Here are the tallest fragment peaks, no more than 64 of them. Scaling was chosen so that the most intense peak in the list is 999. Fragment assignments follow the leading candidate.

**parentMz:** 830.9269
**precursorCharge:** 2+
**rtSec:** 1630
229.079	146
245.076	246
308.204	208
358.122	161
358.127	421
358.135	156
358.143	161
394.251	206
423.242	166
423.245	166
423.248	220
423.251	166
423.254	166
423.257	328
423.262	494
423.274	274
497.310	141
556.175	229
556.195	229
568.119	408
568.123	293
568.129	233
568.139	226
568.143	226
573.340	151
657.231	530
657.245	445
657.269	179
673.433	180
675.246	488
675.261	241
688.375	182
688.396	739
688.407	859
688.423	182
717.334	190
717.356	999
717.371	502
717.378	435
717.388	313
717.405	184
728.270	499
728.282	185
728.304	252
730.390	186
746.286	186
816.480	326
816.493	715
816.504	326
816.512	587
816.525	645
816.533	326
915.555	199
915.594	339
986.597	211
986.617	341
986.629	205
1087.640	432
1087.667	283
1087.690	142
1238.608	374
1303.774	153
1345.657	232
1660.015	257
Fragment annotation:
423.26,y4
688.41,y7
816.49,y8
915.56,y9
986.60,y10
1087.64,y11
1303.77,y13
229.08,b2
358.12,b3
675.25,b6
746.29,b7
1238.61,b12
556.20,b5-H2O
657.23,b6-H2O
728.27,b7-H2O
573.34,int(PPAPPL)
Potential peptides:
#1 [+42.0106]-ADESETAVKPPAPPLP [0.99]
Modifications: acetylation on the N-terminus; Cleavages seen: 8 of 15; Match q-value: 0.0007; Protein's organism: Homo sapiens; Measured neutral mass: 1659.839 Da

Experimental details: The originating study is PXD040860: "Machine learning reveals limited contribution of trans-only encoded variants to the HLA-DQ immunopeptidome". The sample was prepared from Homo sapiens. Which protease was used? None; the peptides were measured undigested. Spectra were acquired on TripleTOF 5600.